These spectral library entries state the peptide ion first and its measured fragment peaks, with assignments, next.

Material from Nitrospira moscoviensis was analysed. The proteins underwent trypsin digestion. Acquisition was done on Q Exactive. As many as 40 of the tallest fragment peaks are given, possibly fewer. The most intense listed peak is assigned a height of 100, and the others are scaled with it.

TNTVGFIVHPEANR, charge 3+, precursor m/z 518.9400
110.072 40 H immonium
120.081 18 F immonium
129.066 19
129.103 8
136.076 26
140.071 12
168.066 10
169.097 8
171.077 10
173.129 22 internal-TV-CO
175.119 14 y1
177.103 8 internal-GF-CO
185.092 10
199.072 10 b2-NH3
201.124 9 internal-TV
203.103 54
205.097 10 internal-GF
216.098 48 b2
231.098 33
234.110 9
237.135 11 internal-VH
268.166 14
299.062 12
299.135 18 b3-H2O
304.166 9 internal-VGF
317.145 10 b3
318.182 21 internal-GFI
353.180 14
360.197 9 y3
362.180 17 y6++
418.195 9
459.293 12
570.304 9 y10++
572.379 9
586.295 100 y5
643.417 11
723.354 41 y6
806.478 15
822.422 23 y7
935.511 9 y8
Confidence: 99%

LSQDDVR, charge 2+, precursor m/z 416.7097
60.045 4 S immonium
70.065 5
72.081 11 V immonium
72.480 3
84.045 7 Q-NH3 immonium
84.081 3
86.097 100 L/I immonium
87.079 2
101.071 8 Q immonium
102.055 2
104.053 2
105.066 3
112.087 2 R-NH3 immonium
115.086 3
125.107 3
129.065 2
129.102 5
130.086 2
147.112 3
155.117 3
158.092 4 y1-NH3
173.128 15 a2
175.118 33 y1
201.122 8 b2
215.137 3
216.097 3 internal-SQ
243.131 2
244.165 2
269.123 2
274.186 43 y2
287.132 2
307.646 4 y5-H2O++
341.107 2
382.207 2
389.212 5 y3
400.217 2
504.238 5 y4
615.271 3 y5-NH3
632.297 7 y5
719.329 11 y6
Confidence: 99%

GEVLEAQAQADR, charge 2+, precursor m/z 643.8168
89.071 24
94.539 17
96.946 18
102.054 32 E immonium
105.065 18
117.588 26
121.913 20
125.954 18
129.102 23
130.086 26
147.112 34
157.084 43
160.511 18
166.511 17
175.118 100 y1
183.075 27
185.078 58
186.087 22
187.070 77 b2
189.387 19
200.102 69
203.101 18
216.097 43
243.133 23
258.142 39 a3
272.169 18
286.138 80 b3
346.654 17
368.227 20
460.848 21
493.820 18
534.999 18
560.274 21 y5
688.321 28 y6
759.362 78 y7
888.401 74 y8
1001.484 42 y9
1002.501 21
1140.523 23
Confidence: 99%

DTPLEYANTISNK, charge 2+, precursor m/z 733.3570
129.102 84 y1-H2O
130.086 31 y1-NH3
136.075 33 Y immonium
141.101 16
144.064 21
147.113 66 y1
153.589 17
157.133 18
169.098 22
175.118 26
183.148 100
189.087 17 a2
209.047 18
211.144 36
228.133 24
229.117 18
243.133 47
244.163 89
258.145 22
260.196 17
261.155 20 y2
276.154 38
323.026 16
340.185 42
348.186 22 y3
390.199 52
391.180 19
470.354 16
504.261 18
505.267 31
562.317 18 y5
594.319 32
598.092 16
714.384 27
715.370 78
747.401 18 y7
910.440 20
1039.485 21
1073.479 18
1152.562 19
Confidence: 99%

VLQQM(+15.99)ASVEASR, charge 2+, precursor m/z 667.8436
101.072 26 Q immonium
110.072 8
120.081 21
129.103 20
130.087 11
136.076 17
145.062 6
147.077 16
147.113 17
149.045 7
159.077 10
167.056 22
175.120 6 y1
185.165 25 a2
213.161 10 b2
214.083 11
225.044 13
239.095 11
285.011 13
299.059 6
303.203 12
333.189 10 y3
355.070 8
359.029 100
387.133 8
429.087 10
447.096 9
462.230 9 y4
465.103 14
561.297 9 y5
648.339 17 y6
719.371 20 y7
755.338 7
802.399 10
841.387 9
866.395 7 y8
869.385 8
930.453 11
956.416 6
994.447 9 y9
Confidence: 99%